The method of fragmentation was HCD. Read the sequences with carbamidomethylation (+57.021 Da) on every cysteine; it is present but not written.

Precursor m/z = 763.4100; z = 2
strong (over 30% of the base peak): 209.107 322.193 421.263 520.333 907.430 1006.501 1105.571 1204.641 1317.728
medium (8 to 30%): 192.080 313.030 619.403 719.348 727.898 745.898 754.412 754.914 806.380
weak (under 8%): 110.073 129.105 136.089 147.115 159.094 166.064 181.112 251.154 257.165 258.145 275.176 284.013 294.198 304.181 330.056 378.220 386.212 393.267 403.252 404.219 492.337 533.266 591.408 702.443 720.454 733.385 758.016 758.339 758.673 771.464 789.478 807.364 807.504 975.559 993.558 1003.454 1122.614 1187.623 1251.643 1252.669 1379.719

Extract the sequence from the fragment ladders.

The precursor ion (m/z 763.4100, charge 2+) has a neutral mass of 1524.805 Da.

y ions, from the C-terminus, starting at water plus a proton (19.018):
y1 147.115: +128.097 = K
y2 275.176: +128.061 = Q
y3 404.219: +129.043 = E
y4 533.266: +129.047 = E
y5 719.348: +186.082 = W
y6 806.380: +87.032 = S
y7 907.430: +101.050 = T
y8 1006.501: +99.071 = V
y9 1105.571: +99.070 = V
y10 1204.641: +99.070 = V
y11 1317.728: +113.087 = L/I
Between the last y ion and the whole peptide (MH+): 208.08 = a mass that would fit A + H

b ladder from the N-terminus, baseline proton = 1.007:
b2 209.107: +208.100 = a mass that would fit A + H
b3 322.193: +113.086 = L/I
b4 421.263: +99.070 = V
b5 520.333: +99.070 = V
b6 619.403: +99.070 = V
b7 720.454: +101.051 = T
b(n) 1122.614: +402.160 = residues not identified by this step
b(n) 1379.719: +257.105 = a mass that would fit A + W, or E + Q
Final b -> MH+ less water: 128.08 = K

Partial sequence: <gap 208.100>LVVVTSWEEQK. L stands for leucine or isoleucine, which have the same mass.

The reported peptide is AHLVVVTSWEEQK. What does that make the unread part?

208.100: AH, 208.096 by calculation
The whole peptide comes to 1524.794 Da, against 1524.805 measured.

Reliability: 99%
Assigned peaks: b2+ at 209.107; b3+ at 322.193; b4+ at 421.263; y9+ at 1105.571; y10+ at 1204.641; y11+ at 1317.728; y8+ at 1006.501; b5+ at 520.333; y7+ at 907.430; b6+ at 619.403; y6+ at 806.380; precursor-H2O++ M+1 at 754.914; y5+ at 719.348; precursor-H2O++ at 754.412; y12++ at 727.898; a2+ at 181.112; y4+ at 533.266; a4+ at 393.267; y3+ at 404.219; b7+ at 720.454; y2+ at 275.176; y1+ at 147.115; y3-H2O+ at 386.212; b10+ at 1122.614; a5+ at 492.337; b3-H2O+ at 304.181; imm. H at 110.073; b9-H2O+ at 975.559; b8-H2O+ at 789.478; y2-H2O+ at 257.165; b7-H2O+ at 702.443; b12+ at 1379.719; a6+ at 591.408; int HL at 251.154; y1-H2O+ at 129.105; imm. W at 159.094; b4-H2O+ at 403.252; a3+ at 294.198; y10-NH3+ at 1187.623